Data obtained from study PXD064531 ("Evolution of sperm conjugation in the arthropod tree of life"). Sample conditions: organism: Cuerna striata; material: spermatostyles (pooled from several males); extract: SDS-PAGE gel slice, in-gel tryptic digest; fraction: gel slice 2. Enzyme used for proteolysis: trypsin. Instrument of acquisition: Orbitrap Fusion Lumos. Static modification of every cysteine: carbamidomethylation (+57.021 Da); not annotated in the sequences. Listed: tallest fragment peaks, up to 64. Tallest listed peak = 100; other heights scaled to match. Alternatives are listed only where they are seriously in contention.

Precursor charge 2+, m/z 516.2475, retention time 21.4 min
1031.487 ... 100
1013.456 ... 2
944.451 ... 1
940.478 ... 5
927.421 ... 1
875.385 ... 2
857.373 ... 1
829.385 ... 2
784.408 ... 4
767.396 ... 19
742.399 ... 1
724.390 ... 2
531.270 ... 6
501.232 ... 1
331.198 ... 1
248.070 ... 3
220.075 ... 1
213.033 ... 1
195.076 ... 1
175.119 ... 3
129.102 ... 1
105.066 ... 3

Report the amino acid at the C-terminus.
Residue: arginine (R).

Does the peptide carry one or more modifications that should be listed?
None.

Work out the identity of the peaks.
[(175.119, "y1"), (220.075, "a2"), (248.070, "b2"), (531.270, "y4"), (767.396, "y6-NH3"), (829.385, "a7"), (857.373, "b7"), (927.421, "y7-NH3"), (944.451, "y7"), (1031.487, "parent")]

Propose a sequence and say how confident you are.
SCPRPVCR (confidence 0.99)

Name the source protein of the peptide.
Uncharacterized protein (g.26816, A0A1B6FYV5, Cuerna arida), residues 25 to 32; it is shared, with other genes numbering 2.

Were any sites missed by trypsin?
None present.

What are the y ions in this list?
y1, y4 and y7.

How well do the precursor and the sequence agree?
We calculate m/z 516.2473, so the error is +0.4 ppm.